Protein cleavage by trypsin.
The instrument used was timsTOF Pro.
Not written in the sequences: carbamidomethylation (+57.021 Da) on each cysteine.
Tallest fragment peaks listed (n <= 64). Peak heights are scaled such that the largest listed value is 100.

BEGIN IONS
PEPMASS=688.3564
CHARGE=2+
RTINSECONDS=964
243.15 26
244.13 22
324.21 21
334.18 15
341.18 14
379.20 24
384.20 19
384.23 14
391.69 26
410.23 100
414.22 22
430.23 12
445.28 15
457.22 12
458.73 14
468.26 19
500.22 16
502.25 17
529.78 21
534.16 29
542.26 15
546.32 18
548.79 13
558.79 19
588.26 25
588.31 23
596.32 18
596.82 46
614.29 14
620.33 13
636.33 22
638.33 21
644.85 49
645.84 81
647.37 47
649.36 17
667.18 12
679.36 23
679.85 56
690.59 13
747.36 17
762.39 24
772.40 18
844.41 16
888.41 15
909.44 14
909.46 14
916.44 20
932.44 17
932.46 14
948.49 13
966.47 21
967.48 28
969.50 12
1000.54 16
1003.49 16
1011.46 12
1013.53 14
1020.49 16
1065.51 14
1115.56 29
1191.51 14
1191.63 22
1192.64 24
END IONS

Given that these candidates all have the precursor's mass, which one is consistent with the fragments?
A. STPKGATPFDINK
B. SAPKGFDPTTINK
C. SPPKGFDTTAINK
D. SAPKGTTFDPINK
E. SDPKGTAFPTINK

Select C (SPPKGFDTTAINK). A count of matched b and y ions gives 3 for A, 4 for B, 10 for C, 3 for D and 2 for E.

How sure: secure
Assignments:
410.23 → b4
679.85 → parent-17^2
644.85 → y12^2
647.37 → y6
1115.56 → b11
1192.64 → y11 iso1
762.39 → y7
679.36 → parent-18^2
636.33 → y12-17^2
244.13 → y2-17
1191.63 → y11
966.47 → y9
546.32 → y5
596.32 → y11^2
445.28 → y4
909.46 → y8
948.49 → y9-18
457.22 → b9-18^2